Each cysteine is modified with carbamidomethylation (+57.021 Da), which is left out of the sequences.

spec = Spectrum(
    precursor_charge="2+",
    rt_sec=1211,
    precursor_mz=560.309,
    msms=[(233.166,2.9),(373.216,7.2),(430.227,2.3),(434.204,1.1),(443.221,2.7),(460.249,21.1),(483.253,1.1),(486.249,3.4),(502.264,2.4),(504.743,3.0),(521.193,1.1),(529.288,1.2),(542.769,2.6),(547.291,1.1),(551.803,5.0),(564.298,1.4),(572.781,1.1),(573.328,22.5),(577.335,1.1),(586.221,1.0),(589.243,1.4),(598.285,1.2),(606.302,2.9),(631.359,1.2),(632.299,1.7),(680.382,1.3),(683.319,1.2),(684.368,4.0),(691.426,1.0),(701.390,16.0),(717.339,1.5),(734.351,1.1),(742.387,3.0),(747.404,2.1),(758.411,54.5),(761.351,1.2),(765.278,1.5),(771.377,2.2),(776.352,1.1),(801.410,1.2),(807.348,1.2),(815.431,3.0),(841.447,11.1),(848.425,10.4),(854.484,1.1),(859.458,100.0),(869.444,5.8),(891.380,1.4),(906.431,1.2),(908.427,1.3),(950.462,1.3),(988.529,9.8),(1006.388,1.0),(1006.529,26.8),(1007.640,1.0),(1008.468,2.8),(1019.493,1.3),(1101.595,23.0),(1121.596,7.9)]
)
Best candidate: IFTGQLSPTR
Match probability: 99%
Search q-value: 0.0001
Protein: ABC transporter domain-containing protein (PDIGIT_LOCUS7084, A0A9W4UFN9)
Organism: Periconia digitata
Measured neutral mass: 1118.603 Da
Stretches of unproven order: P8-R10
Interpreted peaks: {"a2": 233.166, "y3": 373.216, "y8++": 430.227, "internal FTGQ": 434.204, "y4-NH3": 443.221, "y4": 460.249, "b5": 547.291, "parent-NH3++": 551.803, "y5": 573.328, "y6-NH3": 684.368, "y6": 701.390, "b7": 747.404, "y7": 758.411, "y8-H2O": 841.447, "y8": 859.458, "y9-H2O": 988.529, "y9": 1006.529}

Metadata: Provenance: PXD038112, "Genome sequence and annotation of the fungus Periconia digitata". Derived from Periconia digitata. Proteomic data were generated to support genome annotation of the fungus Periconia digitata, grown in several liquid media. Mycelium proteins were extracted sequentially with different buffers and analysed by LC-MS/MS. Recorded for this sample: strain: Y3 (CNCM I-4278); material: mycelium. Peptides were produced with trypsin as the protease. The instrument in this experiment was timsTOF Pro.